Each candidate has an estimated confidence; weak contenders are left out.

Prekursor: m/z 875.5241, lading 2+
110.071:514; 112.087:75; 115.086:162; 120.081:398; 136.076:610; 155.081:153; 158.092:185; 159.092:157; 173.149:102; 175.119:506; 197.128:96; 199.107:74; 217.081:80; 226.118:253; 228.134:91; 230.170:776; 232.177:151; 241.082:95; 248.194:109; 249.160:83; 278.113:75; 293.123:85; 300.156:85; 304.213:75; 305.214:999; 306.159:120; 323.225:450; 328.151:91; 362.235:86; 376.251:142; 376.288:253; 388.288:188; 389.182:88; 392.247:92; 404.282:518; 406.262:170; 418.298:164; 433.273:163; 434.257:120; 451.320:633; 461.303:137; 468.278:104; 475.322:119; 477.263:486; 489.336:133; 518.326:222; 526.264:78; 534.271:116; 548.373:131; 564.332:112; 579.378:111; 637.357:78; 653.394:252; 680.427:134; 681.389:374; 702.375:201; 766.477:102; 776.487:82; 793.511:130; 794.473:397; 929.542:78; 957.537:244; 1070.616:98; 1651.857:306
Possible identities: {"[+304.2071]-VGGYLYITQK[+304.2071]": "high, 99%"}
Modifications: a TMTpro tag on the N-terminus and a TMTpro tag on K10 | Elemental formula: C70[13C]14H134N14[15N]4O21 | Calculated monoisotopic mass: 1749.0322 Da | Error: +0.8 ppm | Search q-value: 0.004 | Protein: BTB/POZ domain-containing protein KCTD4 (Kctd4, Q9D7X1) | Protein positions: 39-48 | Observed mass: 1749.034 Da | Residues the ladder does not order: none
Annotated peaks: 451.32 is y1 | 579.38 is y2 | 680.43 is y3 | 793.51 is y4 | 404.28 is b1 | 461.30 is b2 | 518.33 is b3 | 681.39 is b4 | 794.47 is b5 | 957.54 is b6 | 1070.62 is b7 | 776.49 is y4-NH3 | 376.29 is a1 | 653.39 is a4 | 766.48 is a5 | 929.54 is a6 | 278.11 is internal GGY | 136.08 is immonium Y | 305.21 is cleaved tag

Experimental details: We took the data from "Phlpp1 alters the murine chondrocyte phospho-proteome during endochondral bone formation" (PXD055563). The sample under study is from Mus musculus. Proteolysis: trypsin. Instrument | Orbitrap Fusion Lumos.